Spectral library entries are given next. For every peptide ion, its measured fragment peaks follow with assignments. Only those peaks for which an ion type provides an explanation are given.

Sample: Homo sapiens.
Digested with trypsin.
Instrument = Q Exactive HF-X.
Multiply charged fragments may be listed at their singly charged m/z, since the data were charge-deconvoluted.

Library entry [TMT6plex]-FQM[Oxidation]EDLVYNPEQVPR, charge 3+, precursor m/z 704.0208
mz[1108.556]=13 b7
mz[1044.554]=13 b7-CH4SO
mz[1009.488]=37 b6
mz[1002.500]=45 y8
mz[945.489]=23 b6-CH4SO
mz[896.403]=92 b5
mz[839.437]=29 y7
mz[832.405]=79 b5-CH4SO
mz[781.377]=13 b4
mz[725.394]=100 y6
mz[717.378]=9 b4-CH4SO
mz[652.334]=26 b3
mz[628.341]=15 y5
mz[588.337]=12 b3-CH4SO
mz[505.297]=36 b2
mz[499.299]=29 y4
mz[454.229]=10 int(PEQV)
mz[420.224]=12 y7++
mz[377.238]=13 b1
mz[355.162]=33 int(PEQ)
mz[272.172]=30 y2
mz[255.145]=20 y2-NH3
mz[230.170]=52 intact tag
mz[175.119]=12 y1
mz[136.076]=61 Y immonium
mz[120.081]=14 F immonium
mz[101.071]=38 Q immonium
How sure: confident

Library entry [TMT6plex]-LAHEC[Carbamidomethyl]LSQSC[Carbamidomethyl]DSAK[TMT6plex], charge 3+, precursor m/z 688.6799
mz[1255.638]=3 b9
mz[1237.620]=3 b9-H2O
mz[1168.598]=7 b8
mz[1150.587]=7 b8-H2O
mz[1111.524]=10 y8
mz[1040.541]=13 b7
mz[1024.497]=4 y7
mz[1022.529]=30 b7-H2O
mz[1007.470]=7 y7-NH3
mz[953.508]=21 b6
mz[925.513]=22 a6
mz[896.434]=34 y6
mz[878.424]=2 y6-H2O
mz[840.423]=100 b5
mz[822.415]=3 b5-H2O
mz[812.429]=55 a5
mz[809.403]=19 y5
mz[680.393]=65 b4
mz[652.399]=13 a4
mz[649.372]=26 y4
mz[631.363]=2 y4-H2O
mz[551.351]=55 b3
mz[534.345]=40 y3
mz[523.356]=18 a3
mz[447.313]=18 y2
mz[414.291]=22 b2
mz[376.276]=26 y1
mz[363.097]=2 int(SC[Carbamidomethyl]D)
mz[343.254]=8 b1
mz[315.259]=3 a1
mz[290.081]=3 int(EC[Carbamidomethyl])
mz[248.070]=3 int(SC[Carbamidomethyl])
mz[230.170]=27 intact tag
mz[216.098]=4 int(SQ)
mz[198.088]=2 int(SQ-H2O)
mz[133.043]=11 C(cam) immonium
mz[110.071]=10 H immonium
mz[102.055]=5 E immonium
mz[101.071]=3 Q immonium
How sure: confident